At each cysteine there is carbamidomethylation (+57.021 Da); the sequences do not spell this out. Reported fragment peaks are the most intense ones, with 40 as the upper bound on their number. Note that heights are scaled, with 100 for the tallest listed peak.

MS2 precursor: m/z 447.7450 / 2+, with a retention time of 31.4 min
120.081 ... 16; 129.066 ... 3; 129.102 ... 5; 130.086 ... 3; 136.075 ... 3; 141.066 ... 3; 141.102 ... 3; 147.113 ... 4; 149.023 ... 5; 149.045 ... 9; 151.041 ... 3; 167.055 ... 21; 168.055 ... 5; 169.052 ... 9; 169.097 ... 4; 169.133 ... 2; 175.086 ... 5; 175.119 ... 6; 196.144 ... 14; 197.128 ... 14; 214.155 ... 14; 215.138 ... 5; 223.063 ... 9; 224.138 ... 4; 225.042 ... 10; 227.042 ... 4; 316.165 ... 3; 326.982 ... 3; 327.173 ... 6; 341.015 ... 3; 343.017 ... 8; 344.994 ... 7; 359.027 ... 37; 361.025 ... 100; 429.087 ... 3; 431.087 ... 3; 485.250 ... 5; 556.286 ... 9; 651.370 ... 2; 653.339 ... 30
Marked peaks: y(1) +R 175.119; y(3) +FY 485.250; y(4) +A 556.286; y(5) +P 653.339; y(5)^2 327.173; b(2)-H2O 224.138; a(2) 214.155; PAF internal 316.165; immonium F 120.081; immonium Y 136.075
Suggested sequence: QLPAFYR
Posterior probability: 95%
Modifications: none; Chemical formula: C43H63N11O10; Error: -0.5 ppm; Matched intensity: 24%; Bond coverage: 4 of 6; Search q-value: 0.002; Observed mass: 893.475 Da; Order not fixed by the main ion series: Q1-L2, F5-Y6

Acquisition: Protease used: trypsin. Mass spectrometer: Q Exactive. Fragmentation method: HCD.